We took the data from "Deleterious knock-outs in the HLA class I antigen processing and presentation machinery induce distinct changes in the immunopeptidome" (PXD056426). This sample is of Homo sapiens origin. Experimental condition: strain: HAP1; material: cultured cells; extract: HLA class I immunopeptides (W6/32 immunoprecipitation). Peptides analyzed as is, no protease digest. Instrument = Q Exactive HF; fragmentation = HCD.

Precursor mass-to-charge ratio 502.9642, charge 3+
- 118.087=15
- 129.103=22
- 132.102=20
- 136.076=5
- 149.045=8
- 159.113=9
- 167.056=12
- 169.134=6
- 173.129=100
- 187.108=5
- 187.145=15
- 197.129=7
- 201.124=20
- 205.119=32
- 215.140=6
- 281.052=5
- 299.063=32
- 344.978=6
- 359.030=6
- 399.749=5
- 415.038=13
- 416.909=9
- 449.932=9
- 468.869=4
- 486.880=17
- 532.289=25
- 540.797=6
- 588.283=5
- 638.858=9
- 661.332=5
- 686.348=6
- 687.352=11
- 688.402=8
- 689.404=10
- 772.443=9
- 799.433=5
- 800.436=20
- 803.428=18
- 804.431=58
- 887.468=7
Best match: RLFDEKYKPVVL
Confidence: 90%
PTMs: none
Theoretical neutral mass: 1505.8606 Da
Mass error: +6.7 ppm
Matched intensity: 12%
Backbone bonds with an ion: 5 of 11
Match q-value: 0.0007
From protein: Mitochondrial import inner membrane translocase subunit Tim29 (TIMM29, Q9BSF4)
Precursor neutral mass: 1505.871 Da
What each peak is:
- 118.087=15 (?)
- 129.103=22 (?)
- 132.102=20 (y1)
- 136.076=5 (imm. Y)
- 149.045=8 (?)
- 159.113=9 (?)
- 167.056=12 (?)
- 169.134=6 (?)
- 173.129=100 (?)
- 187.108=5 (?)
- 187.145=15 (?)
- 197.129=7 (?)
- 201.124=20 (?)
- 205.119=32 (?)
- 215.140=6 (?)
- 281.052=5 (?)
- 299.063=32 (?)
- 344.978=6 (?)
- 359.030=6 (?)
- 399.749=5 (?)
- 415.038=13 (?)
- 416.909=9 (?)
- 449.932=9 (?)
- 468.869=4 (?)
- 486.880=17 (?)
- 532.289=25 (b4)
- 540.797=6 (b8(2+))
- 588.283=5 (?)
- 638.858=9 (b10(2+))
- 661.332=5 (b5)
- 686.348=6 (?)
- 687.352=11 (?)
- 688.402=8 (?)
- 689.404=10 (?)
- 772.443=9 (?)
- 799.433=5 (?)
- 800.436=20 (?)
- 803.428=18 (?)
- 804.431=58 (?)
- 887.468=7 (?)